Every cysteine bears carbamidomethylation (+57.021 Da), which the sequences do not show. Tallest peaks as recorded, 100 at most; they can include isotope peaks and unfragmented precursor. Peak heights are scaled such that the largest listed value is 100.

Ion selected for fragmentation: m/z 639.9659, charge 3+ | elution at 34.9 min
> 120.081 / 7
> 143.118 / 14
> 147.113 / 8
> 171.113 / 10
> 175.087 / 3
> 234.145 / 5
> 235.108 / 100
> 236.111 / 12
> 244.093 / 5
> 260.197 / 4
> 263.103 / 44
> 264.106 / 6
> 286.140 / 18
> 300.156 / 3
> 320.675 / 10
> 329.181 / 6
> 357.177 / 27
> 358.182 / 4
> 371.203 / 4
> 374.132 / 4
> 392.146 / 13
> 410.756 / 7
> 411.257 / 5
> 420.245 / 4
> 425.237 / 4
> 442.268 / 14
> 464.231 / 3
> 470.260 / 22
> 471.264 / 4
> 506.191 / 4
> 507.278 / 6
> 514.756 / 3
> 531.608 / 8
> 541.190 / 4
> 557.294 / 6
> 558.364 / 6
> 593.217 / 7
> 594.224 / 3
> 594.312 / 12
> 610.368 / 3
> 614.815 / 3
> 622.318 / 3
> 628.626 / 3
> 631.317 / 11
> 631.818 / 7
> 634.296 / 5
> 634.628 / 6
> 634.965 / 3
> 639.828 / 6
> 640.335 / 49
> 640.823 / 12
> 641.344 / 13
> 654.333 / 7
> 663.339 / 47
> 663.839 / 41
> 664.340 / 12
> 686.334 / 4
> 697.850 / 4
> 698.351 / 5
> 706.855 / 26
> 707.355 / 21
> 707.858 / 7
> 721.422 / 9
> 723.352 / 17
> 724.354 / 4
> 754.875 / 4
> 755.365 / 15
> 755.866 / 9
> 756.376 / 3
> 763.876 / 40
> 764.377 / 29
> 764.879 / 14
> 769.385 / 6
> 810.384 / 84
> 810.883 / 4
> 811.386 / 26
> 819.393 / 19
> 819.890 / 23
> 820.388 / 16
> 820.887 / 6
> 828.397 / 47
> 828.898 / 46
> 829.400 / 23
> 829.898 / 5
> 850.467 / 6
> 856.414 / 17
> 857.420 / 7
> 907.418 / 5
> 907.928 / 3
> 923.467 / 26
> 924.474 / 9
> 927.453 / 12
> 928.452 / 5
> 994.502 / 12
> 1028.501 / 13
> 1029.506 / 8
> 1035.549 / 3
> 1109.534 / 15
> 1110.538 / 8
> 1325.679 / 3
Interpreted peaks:
120.081: imm(F)
147.113: y1
234.145: y2
235.108: a2
236.111: a2 13C
244.093: int(EN)
263.103: b2
264.106: b2 13C
320.675: y6^2
371.203: y3
374.132: b3-H2O
392.146: b3
464.231: y9^2
470.260: int(PSLTA)
471.264: int(PSLTA) 13C
506.191: b4
514.756: y10^2
557.294: int(PSLTAS)
593.217: b5
594.224: b5 13C
614.815: y12^2
634.296: precursor-NH3^3
634.628: precursor-NH3^3 13C
634.965: precursor-NH3^3 13C2
654.333: y13-H2O^2
663.339: y13^2
663.839: y13^2 13C
664.340: y13^2 13C2
697.850: y14-H2O^2
698.351: y14-H2O^2 13C
706.855: y14^2
707.355: y14^2 13C
707.858: y14^2 13C2
754.875: y15-H2O^2
755.365: y15-NH3^2
755.866: y15-NH3^2 13C
763.876: y15^2
764.377: y15^2 13C
764.879: y15^2 13C2
769.385: y7
819.393: y16-H2O^2
819.890: y16-NH3^2
820.388: y16-NH3^2 13C
820.887: y16-NH3^2 13C2
828.397: y16^2
828.898: y16^2 13C
829.400: y16^2 13C2
829.898: y16^2 13C3
856.414: y8
857.420: y8 13C
927.453: y9
928.452: y9 13C
1028.501: y10
1029.506: y10 13C
1325.679: y13
First choice: DFENSPSLTASEPTAHSK - almost certain, 99%
Formula: C81H124N22O32; Theoretical neutral mass: 1916.8752 Da; Precursor mass error: +0.3 ppm; Explained intensity: 62%; Cleavages seen: 13 of 17; Taxon: Homo sapiens; Neutral mass: 1916.876 Da; Order not shown by the fragments: D1-F2, S7-L8, P13-A15

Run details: Organism(s): Homo sapiens. Peptides were fragmented with HCD.